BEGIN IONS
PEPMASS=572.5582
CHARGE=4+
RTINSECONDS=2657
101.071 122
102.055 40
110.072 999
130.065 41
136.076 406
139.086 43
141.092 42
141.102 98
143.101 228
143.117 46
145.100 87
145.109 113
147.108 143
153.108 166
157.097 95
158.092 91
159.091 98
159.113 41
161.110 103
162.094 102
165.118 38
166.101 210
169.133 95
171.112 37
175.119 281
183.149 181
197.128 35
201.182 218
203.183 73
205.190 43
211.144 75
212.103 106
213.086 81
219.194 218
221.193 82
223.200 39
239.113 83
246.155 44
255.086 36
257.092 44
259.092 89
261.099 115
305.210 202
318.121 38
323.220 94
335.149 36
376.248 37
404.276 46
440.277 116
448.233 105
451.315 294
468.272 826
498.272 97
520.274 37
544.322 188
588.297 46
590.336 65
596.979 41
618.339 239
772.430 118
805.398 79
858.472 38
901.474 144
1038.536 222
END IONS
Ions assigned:
101.071: Q immonium
102.055: E immonium
110.072: H immonium
136.076: Y immonium
143.117: int VA-CO
158.092: y(1)-NH3
171.112: int VA
175.119: y(1)
183.149: int PL-CO
211.144: int PL
239.113: int TH
246.155: y(2)
305.210: intact tag
440.277: a(1)
468.272: b(1)
544.322: y(5)
588.297: y(10)++
772.430: y(7)
805.398: y(14)++
901.474: y(8)
1038.536: y(9)
Leading candidate: (itraq8)-YPLSVFTHHELDAQVAR (99%)
Mass error: -1.2 ppm; Share of listed intensity explained: 52%; Bond coverage: 9 of 16; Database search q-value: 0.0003; Protein match: Serpin F2b (serpinF2b, A0A4D6D1F6); Protein positions: 291-307; Order taken from the database: P2-L3, S4-T7, L11-D12, A13-V15

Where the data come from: Protease used: trypsin. Tandem mass spectra were obtained on Q Exactive.